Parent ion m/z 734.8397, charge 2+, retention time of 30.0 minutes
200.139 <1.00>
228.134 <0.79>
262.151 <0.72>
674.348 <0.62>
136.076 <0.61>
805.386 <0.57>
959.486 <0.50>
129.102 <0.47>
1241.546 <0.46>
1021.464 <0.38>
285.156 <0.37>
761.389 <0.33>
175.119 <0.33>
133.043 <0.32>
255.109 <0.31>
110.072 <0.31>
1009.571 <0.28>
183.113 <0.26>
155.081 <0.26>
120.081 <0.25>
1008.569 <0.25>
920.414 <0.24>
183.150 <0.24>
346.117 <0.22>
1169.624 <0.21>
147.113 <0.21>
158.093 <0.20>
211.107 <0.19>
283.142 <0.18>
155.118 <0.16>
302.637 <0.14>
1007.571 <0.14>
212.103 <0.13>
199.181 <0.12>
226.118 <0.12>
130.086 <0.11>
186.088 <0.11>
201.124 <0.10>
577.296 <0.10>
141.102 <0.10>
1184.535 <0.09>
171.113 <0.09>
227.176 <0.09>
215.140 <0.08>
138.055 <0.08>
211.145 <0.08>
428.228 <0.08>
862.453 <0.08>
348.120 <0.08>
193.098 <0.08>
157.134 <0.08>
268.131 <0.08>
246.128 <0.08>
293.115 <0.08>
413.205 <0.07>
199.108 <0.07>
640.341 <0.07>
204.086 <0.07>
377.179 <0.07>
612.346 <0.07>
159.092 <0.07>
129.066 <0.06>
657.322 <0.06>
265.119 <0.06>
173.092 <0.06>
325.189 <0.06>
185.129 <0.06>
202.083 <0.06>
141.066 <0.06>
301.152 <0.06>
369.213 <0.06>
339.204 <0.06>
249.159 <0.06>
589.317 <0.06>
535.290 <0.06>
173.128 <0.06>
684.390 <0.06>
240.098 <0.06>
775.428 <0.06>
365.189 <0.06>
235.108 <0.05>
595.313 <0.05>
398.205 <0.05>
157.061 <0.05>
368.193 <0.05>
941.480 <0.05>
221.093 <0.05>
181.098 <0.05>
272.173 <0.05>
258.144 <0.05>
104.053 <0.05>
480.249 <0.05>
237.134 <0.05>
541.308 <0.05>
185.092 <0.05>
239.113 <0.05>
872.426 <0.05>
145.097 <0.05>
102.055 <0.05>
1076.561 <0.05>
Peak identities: {"175.12": "y1", "262.15": "y2", "377.18": "y3", "577.30": "y5", "674.35": "y6", "805.39": "y7", "920.41": "y8", "1021.46": "y9", "1184.54": "y10", "1241.55": "y11", "228.13": "b2", "285.16": "b3", "158.09": "y1-NH3", "657.32": "y6-NH3", "211.11": "b2-NH3", "268.13": "b3-NH3", "200.14": "a2", "171.11": "int(LG)", "173.13": "int(SI-CO)", "183.11": "int(SI-H2O)", "185.09": "int(PS)", "193.10": "int(GY-CO)", "201.12": "int(SI)", "221.09": "int(GY)", "265.12": "int(YT)", "348.12": "int(TDM)", "413.21": "int(PSID)", "104.05": "Imm-M", "136.08": "Imm-Y"}
Match: NLGYTDMPSIDSR - 99%
Mods: none | Formula: C61H97N17O23S | Monoisotopic mass: 1467.6664 Da | Error: -1.1 ppm | Matched intensity: 48% | Bonds covered: 10 of 12 | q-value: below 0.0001 | Stretches of unproven order: N1-L2, S9-I10
Looks chimeric with: NAC(cam)LPNLAALGHSK, 2+, precursor 733.38. Ions: y1 147.11, b2 186.09, b3 346.12, y4 428.23, y5 541.31, y6 612.35, y10 1007.57

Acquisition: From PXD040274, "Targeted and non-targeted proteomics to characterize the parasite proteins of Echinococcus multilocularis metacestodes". Sample organism: Echinococcus multilocularis. The peptides result from digestion with trypsin. Fragmentation was carried out by HCD.